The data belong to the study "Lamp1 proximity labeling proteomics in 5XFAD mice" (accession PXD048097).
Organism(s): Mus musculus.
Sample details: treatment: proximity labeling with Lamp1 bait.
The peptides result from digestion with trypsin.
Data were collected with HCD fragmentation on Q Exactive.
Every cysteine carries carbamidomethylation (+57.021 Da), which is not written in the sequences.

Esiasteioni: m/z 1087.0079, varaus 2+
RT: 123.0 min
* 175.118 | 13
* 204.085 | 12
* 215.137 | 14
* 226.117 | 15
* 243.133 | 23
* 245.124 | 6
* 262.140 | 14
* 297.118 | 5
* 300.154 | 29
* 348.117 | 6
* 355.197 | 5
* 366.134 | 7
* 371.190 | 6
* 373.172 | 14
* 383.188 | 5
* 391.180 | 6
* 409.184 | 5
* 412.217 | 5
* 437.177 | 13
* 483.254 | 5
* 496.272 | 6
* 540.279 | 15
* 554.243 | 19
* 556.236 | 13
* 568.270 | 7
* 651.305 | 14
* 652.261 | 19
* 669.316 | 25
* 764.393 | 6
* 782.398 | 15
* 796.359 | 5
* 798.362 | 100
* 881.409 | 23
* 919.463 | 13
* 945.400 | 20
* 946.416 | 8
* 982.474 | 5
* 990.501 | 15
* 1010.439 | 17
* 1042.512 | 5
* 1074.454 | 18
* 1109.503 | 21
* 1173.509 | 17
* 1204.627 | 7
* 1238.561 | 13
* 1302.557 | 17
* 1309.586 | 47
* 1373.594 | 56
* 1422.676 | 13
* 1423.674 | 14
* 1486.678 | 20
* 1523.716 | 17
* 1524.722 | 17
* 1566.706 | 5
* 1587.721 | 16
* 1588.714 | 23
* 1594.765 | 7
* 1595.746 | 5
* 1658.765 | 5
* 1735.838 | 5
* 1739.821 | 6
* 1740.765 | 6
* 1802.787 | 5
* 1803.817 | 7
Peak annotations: 215.137 = a2 | 243.133 = b2 | 262.140 = y2 | 300.154 = b3 | 371.190 = b4 | 373.172 = y3-H2O | 391.180 = y3 | 554.243 = y4 | 568.270 = b7-H2O | 652.261 = PFYED internal | 669.316 = b8-H2O | 782.398 = b9-H2O | 798.362 = y6 | 945.400 = y7 | 982.474 = b11-H2O | 1010.439 = y8-CH4SO | 1074.454 = y8 | 1173.509 = y9 | 1238.561 = y10-CH4SO | 1302.557 = y10 | 1309.586 = y11-CH4SO | 1373.594 = y11 | 1422.676 = y12-CH4SO | 1423.674 = y12-CH4SO 13C | 1486.678 = y12 | 1523.716 = y13-CH4SO | 1524.722 = y13-CH4SO 13C | 1587.721 = y13 | 1588.714 = y13 13C | 1594.765 = y14-CH4SO | 1658.765 = y14 | 1802.787 = y16
Matches:
1. LEGAGSATIAEVEM(ox)PFYEDK 99%
Modified residues: oxidation on M14 | Chemical formula: C95H145N21O35S | Calculated monoisotopic mass: 2171.9933 Da | Precursor mass error: +3.7 ppm | Source protein: Microtubule-associated protein 2 (Map2, P20357)